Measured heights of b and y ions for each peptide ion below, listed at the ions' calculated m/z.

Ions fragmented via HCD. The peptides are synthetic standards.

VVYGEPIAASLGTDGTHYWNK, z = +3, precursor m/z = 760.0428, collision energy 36
<peaks>
[147.11:41] <y1+>
[199.14:100] <b2+>
[261.16:31] <y2+>
[419.23:15] <b4+>
[447.24:25] <y3+>
[548.27:12] <b5+>
[610.30:37] <y4+>
[747.36:28] <y5+>
[848.40:14] <y6+>
[905.43:35] <y7+>
[1020.45:19] <y8+>
[1121.50:23] <y9+>
[1178.52:47] <y10+>
[1291.61:9] <y11+>
[1378.64:22] <y12+>
[1449.68:12] <y13+>
[1520.71:17] <y14+>
</peaks>

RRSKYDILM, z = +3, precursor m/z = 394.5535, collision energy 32
<peaks>
[150.06:16] <y1+>
[157.11:1] <b2++>
[200.62:1] <b3++>
[263.14:2] <y2+>
[346.20:1] <b5++>
[400.24:1] <b3+>
[403.72:100] <b6++>
[460.26:26] <b7++>
[516.80:8] <b8++>
[806.43:1] <b6+>
[919.51:1] <b7+>
</peaks>

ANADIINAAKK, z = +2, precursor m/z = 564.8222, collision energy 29
<peaks>
[147.11:13] <y1+>
[186.09:100] <b2+>
[257.12:29] <b3+>
[275.21:11] <y2+>
[346.24:9] <y3+>
[372.15:37] <b4+>
[379.25:6] <y7++>
[417.28:11] <y4+>
[436.76:6] <y8++>
[472.28:48] <y9++>
[485.24:18] <b5+>
[491.77:1] <b10++>
[529.30:42] <y10++>
[531.32:45] <y5+>
[598.32:7] <b6+>
[644.41:97] <y6+>
[712.36:2] <b7+>
[757.49:52] <y7+>
[783.40:3] <b8+>
[872.52:73] <y8+>
[943.56:76] <y9+>
[982.53:1] <b10+>
[1057.60:3] <y10+>
</peaks>

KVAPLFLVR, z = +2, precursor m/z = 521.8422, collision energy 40
<peaks>
[175.12:34] <y1+>
[228.17:9] <b2+>
[274.19:5] <y2+>
[299.21:12] <b3+>
[372.74:13] <y6++>
[387.27:8] <y3+>
[408.26:1] <y7++>
[509.34:1] <b5+>
[534.34:21] <y4+>
[647.42:16] <y5+>
[656.41:1] <b6+>
[744.48:86] <y6+>
[769.50:1] <b7+>
[815.51:100] <y7+>
[914.58:38] <y8+>
</peaks>

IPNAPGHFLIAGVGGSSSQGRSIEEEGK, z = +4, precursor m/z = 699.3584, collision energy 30
<peaks>
[147.11:17] <y1+>
[204.13:21] <y2+>
[211.14:19] <b2+>
[325.19:7] <b3+>
[333.18:5] <y3+>
[344.18:20] <b7++>
[396.22:5] <b4+>
[417.72:78] <b8++>
[462.22:6] <y4+>
[474.26:60] <b9++>
[530.80:15] <b10++>
[550.30:4] <b6+>
[566.32:8] <b11++>
[594.83:8] <b12++>
[644.36:17] <b13++>
[653.82:5] <y12++>
[687.36:16] <b7+>
[697.33:9] <y13++>
[725.84:24] <y14++>
[754.35:100] <y15++>
[800.40:18] <y24+++>
[803.89:20] <y16++>
[832.40:69] <y17++>
[834.43:19] <b8+>
[862.10:13] <y26+++>
[867.92:67] <y18++>
[894.45:14] <y27+++>
[924.46:28] <y19++>
[924.47:28] <b20++>
[947.51:13] <b9+>
[981.00:9] <y20++>
[1054.53:6] <y21++>
</peaks>

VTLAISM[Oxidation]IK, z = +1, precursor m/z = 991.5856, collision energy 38
<peaks>
[147.11:28] <y1+>
[201.12:44] <b2+>
[260.20:32] <y2+>
[314.21:46] <b3+>
[385.24:100] <b4+>
[407.23:17] <y3+>
[494.26:32] <y4+>
[498.33:15] <b5+>
[585.36:5] <b6+>
[607.35:13] <y5+>
[678.39:4] <y6+>
</peaks>

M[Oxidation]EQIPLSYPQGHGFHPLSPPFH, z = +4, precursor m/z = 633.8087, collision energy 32
<peaks>
[156.08:67] <y1+>
[277.09:34] <b2+>
[303.15:7] <y2+>
[360.19:10] <y9+++>
[397.71:26] <y7++>
[400.20:13] <y3+>
[405.14:90] <b3+>
[497.25:74] <y4+>
[518.23:46] <b4+>
[518.92:49] <y14+++>
[584.28:33] <y5+>
[615.28:6] <b5+>
[636.82:6] <y11++>
[665.33:27] <y12++>
[672.34:49] <y18+++>
[710.03:7] <y19+++>
[728.36:5] <b6+>
[777.88:100] <y14++>
[794.42:41] <y7+>
[815.40:9] <b7+>
[859.42:14] <y15++>
[902.93:34] <y16++>
[931.48:9] <y8+>
[959.47:7] <y17++>
[978.46:5] <b8+>
[1008.00:15] <y18++>
[1128.57:6] <y20++>
[1135.57:15] <y10+>
</peaks>